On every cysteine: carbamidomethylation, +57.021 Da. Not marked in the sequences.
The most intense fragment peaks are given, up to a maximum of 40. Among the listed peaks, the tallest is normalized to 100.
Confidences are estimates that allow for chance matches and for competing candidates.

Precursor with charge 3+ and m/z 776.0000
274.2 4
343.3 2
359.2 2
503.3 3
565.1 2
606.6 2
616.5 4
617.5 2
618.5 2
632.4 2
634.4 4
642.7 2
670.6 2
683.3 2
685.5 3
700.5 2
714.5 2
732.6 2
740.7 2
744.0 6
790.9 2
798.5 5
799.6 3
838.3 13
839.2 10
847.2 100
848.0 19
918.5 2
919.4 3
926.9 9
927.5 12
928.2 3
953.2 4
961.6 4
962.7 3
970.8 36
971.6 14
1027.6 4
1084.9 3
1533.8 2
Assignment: TGDISCPPGASGNHAHPFDCTK (prob. 90%)
Mods: only the fixed ones; Elemental formula: C96H144N30O34S2; Calculated mass: 2324.9903 Da; Precursor mass error: -5.2 ppm; Matched intensity: 59%; Cleavages seen: 6 of 21; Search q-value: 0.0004; Protein match: Tequila, isoform G (teq, Q9VSU2); Location: 603-624; Taxon: Drosophila melanogaster; Measured neutral mass: 2324.978 Da; Order not fixed by the main ion series: T1-G2, P8-K22
Ions assigned: b3 at 274.2, a4 at 359.2, y16 3+ at 565.1, y15 2+ at 798.5, y16-NH3 2+ or y16-H2O 2+ at 838.3, y16 2+ at 847.2, y17 2+ at 926.9, y18-H2O 2+ at 961.6, y18 2+ at 970.8, y20 2+ at 1084.9

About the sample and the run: Species sampled: Drosophila melanogaster. Sample conditions: strain: S2; material: cells, immunoprecipitated gel band. Proteins were cut into peptides with trypsin. How were the spectra acquired? On LTQ Orbitrap Elite, using CID. MS2 resolution: low (0.5 m/z tolerance).